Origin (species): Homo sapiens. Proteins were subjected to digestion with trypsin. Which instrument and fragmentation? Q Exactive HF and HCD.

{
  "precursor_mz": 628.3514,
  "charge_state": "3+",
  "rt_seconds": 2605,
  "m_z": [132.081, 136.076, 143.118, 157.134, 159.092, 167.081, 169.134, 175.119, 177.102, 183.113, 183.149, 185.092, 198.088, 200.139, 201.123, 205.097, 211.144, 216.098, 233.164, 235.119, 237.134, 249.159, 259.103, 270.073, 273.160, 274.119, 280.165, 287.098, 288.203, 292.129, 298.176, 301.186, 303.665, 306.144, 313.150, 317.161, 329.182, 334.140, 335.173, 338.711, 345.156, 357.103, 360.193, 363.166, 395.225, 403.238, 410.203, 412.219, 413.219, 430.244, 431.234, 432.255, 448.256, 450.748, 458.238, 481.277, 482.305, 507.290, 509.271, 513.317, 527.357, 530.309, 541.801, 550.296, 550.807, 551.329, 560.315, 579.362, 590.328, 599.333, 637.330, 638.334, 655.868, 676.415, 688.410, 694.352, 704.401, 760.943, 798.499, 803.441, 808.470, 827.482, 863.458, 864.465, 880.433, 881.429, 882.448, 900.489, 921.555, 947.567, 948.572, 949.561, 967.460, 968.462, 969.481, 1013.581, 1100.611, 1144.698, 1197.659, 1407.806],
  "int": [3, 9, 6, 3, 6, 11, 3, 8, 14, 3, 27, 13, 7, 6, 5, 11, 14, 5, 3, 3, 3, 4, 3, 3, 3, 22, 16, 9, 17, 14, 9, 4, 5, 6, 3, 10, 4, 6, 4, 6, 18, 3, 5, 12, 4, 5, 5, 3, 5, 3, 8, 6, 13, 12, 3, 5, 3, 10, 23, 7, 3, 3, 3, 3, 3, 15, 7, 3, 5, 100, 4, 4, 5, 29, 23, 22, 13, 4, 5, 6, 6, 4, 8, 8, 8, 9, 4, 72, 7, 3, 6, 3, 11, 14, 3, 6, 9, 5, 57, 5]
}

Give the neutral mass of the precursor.
The calculation (m/z − 1.00728) × 3 returns 1882.032 Da.

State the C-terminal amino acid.
That is arginine (R).

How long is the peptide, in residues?
The peptide has 18 residues.

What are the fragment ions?
m/z 599.333: y11^2
m/z 900.489: y8
m/z 1197.659: y11
m/z 183.149: IP-CO internal
m/z 688.410: y6
m/z 274.119: b3-H2O
m/z 345.156: b4-H2O
m/z 280.165: IPS-H2O internal
m/z 211.144: IP internal
m/z 177.102: a2
m/z 292.129: b3
m/z 704.401: y13^2
m/z 185.092: PS internal
m/z 450.748: y8^2
m/z 363.166: b4
m/z 205.097: b2
m/z 167.081: PS-H2O internal
m/z 507.290: y9^2
m/z 1100.611: y10
m/z 298.176: IPS internal
m/z 175.119: y1
m/z 198.088: GSA-H2O internal
m/z 560.315: y5
m/z 432.255: y4
m/z 803.441: y7
m/z 1013.581: y9
m/z 1407.806: y13
m/z 216.098: GSA internal
m/z 201.123: SL internal
m/z 590.328: y11-H2O^2
m/z 335.173: a4
m/z 329.182: QVT internal
m/z 760.943: y14^2
m/z 458.238: b5-H2O
m/z 541.801: y10-H2O^2
m/z 183.113: SL-H2O internal
m/z 550.807: y10^2

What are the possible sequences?
FGSAIPIPSLPDKQVTGR
Estimated probability: 99%

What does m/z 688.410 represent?
The peak at m/z 688.410 is assigned to y6, which represents the last 6 residues (KQVTGR), charge 1+.

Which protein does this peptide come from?
Sorting nexin-9 (SNX9, Q9Y5X1), residues 301 to 318.

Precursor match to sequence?
Calculation gives m/z 628.3510, hence an error of +0.6 ppm.

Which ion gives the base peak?
The ion observed at m/z 599.333 is y11^2. It represents the last 11 residues (PSLPDKQVTGR), charge 2+.